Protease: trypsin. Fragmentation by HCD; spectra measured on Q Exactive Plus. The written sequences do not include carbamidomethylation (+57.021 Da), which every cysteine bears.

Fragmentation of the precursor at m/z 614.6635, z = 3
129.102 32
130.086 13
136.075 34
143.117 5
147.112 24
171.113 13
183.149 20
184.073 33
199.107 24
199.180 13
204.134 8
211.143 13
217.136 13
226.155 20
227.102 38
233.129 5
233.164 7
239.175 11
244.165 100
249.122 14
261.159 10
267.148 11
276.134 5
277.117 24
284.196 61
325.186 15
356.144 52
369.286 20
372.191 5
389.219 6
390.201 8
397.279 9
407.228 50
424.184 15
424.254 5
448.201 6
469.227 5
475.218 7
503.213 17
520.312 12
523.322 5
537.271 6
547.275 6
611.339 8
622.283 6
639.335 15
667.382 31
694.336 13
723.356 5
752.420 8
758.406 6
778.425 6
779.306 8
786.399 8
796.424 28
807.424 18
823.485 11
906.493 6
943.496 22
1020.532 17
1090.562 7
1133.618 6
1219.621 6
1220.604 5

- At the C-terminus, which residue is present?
  Residue: lysine (K).

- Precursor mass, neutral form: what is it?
  1840.969 Da, calculated as (m/z − 1.00728) × 3.

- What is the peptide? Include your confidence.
  LGLIPEEFFQ[Deamidated]FLYPK
Estimated probability: 99%

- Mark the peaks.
  y2 at 244.165 | b3 at 284.196 | int(PEE) at 356.144 | y3 at 407.228 | int(PE) at 227.102 | Imm-Y at 136.075 | y1-18 at 129.102 | y5 at 667.382 | y6 at 796.424 | int(EF) at 277.117 | y1 at 147.112 | int(PE-28) at 199.107 | y7 at 943.496 | a4 at 369.286 | int(IP-28) at 183.149 | y2-18 at 226.155 | int(PEEF) at 503.213 | int(EFF) at 424.184 | int(EF-28) at 249.122 | y1-17 at 130.086 | int(IP) at 211.143 | b2 at 171.113 | y4 at 520.312 | int(FL) at 261.159 | b4 at 397.279 | y3-17 at 390.201 | b7 at 752.420 | y8 at 1090.562 | int(FL-28) at 233.164 | y3-18 at 389.219 | y8-17^2+ at 537.271 | int(IPEE) at 469.227 | a2 at 143.117 | y11^2+ at 723.356

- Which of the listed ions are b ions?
  b2, b3, b4 and b7.

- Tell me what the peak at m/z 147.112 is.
  m/z 147.112: y1, the last residue (K), charge 1+.

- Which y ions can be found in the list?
  y1, y2, y3, y4, y5, y6, y7, y8 and y11.